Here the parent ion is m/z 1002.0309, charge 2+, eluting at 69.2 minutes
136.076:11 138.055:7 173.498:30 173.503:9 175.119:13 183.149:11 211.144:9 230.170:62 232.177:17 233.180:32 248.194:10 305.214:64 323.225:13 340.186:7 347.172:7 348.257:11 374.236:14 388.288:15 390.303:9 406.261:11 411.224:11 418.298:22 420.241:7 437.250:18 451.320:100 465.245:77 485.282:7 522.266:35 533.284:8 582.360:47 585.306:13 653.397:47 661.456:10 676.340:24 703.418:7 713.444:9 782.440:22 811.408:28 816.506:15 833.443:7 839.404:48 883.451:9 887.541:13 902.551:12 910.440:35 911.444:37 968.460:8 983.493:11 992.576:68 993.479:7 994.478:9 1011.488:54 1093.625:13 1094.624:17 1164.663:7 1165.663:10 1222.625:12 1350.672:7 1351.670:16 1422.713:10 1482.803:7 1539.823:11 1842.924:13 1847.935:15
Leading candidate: [TMTpro]-C[Carbamidomethyl]GPGYATPLEAMK[TMTpro] 0.99
Chemical formula: C76[13C]14H145N17[15N]4O25S2
Theoretical neutral mass: 2002.0513 Da
Error: -2.0 ppm
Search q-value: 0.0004
Protein match: Methanethiol oxidase (Selenbp1, Q8VIF7)
Residues: 8-20
Protein's organism: Rattus norvegicus
Order taken from the database: P3-G4, P8-L9
Explained peaks: y1 +K[TMTpro] (451.320) | y2 +M (582.360) | y3 +A (653.397) | y4 +E (782.440) | y6 +PL (992.576) | y7 +T (1093.625) | y8 +A (1164.663) | b1 +[TMTpro]-C[Carbamidomethyl] (465.245) | b2 +G (522.266) | b4 +PG (676.340) | b5 +Y (839.404) | b6 +A (910.440) | b7 +T (1011.488) | b10 +PLE (1350.672) | b7-18 (993.479) | a1 (437.250) | a5 (811.408) | a7 (983.493) | int. PL-28 (183.149) | int. PL (211.144) | int. PLE (340.186) | int. PLEA (411.224) | immonium Y (136.076) | tag ion (305.214) | b6 isotope (911.444) | y7 isotope (1094.624) | y8 isotope (1165.663)

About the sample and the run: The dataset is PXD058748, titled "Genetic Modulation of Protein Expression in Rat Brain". The sample was obtained from Rattus norvegicus. Experimental condition: material: whole brain. Protease used: trypsin. Fragmentation by HCD; spectra measured on Orbitrap Fusion.